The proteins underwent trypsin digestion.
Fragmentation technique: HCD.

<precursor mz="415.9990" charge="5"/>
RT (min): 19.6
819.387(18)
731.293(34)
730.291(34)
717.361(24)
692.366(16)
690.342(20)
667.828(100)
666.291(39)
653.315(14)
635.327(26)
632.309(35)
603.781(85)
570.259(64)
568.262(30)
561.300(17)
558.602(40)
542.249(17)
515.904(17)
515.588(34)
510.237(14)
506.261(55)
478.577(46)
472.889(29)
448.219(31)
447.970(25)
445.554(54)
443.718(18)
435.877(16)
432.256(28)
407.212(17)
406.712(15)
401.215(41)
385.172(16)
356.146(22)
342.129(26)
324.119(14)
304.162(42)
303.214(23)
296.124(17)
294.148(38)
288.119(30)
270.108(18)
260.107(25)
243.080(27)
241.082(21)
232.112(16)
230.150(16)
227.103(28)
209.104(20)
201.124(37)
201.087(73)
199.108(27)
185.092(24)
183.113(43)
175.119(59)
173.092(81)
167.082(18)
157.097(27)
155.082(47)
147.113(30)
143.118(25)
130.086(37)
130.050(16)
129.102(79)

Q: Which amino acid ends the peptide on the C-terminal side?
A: Lysine [K].

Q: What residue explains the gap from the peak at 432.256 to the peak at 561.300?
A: gap=129.044; residue=glutamate (E); residue mass=129.043

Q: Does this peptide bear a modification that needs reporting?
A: Yes. Modification(s): carbamidomethylation on C9.

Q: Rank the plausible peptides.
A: AESPEEVAC(cam)RKEEEERK, probability 99%

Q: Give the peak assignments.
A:
129.102	y1-H2O
130.086	y1-NH3
147.113	y1
173.092	a2
201.087	b2
270.108	b3-H2O
288.119	b3
303.214	y2
356.146	internal PEE
385.172	b4
432.256	y3
445.554	y10 3+
478.577	y11 3+
561.300	y4
632.309	y9 2+
667.828	y10 2+
690.342	y5
717.361	y11 2+
819.387	y6

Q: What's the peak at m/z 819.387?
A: It is y6 at m/z 819.387: the last 6 residues (EEEERK), charge 1+.

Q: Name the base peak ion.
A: That's y10 2+ at m/z 667.828, in other words the last 10 residues (ACRKEEEERK), charge 2+.

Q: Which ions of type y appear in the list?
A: y1, y2, y3, y4, y5, y6, y9, y10 and y11.

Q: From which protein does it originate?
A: E3 ubiquitin-protein ligase HUWE1 (HUWE1, Q7Z6Z7), residues 1393 to 1409.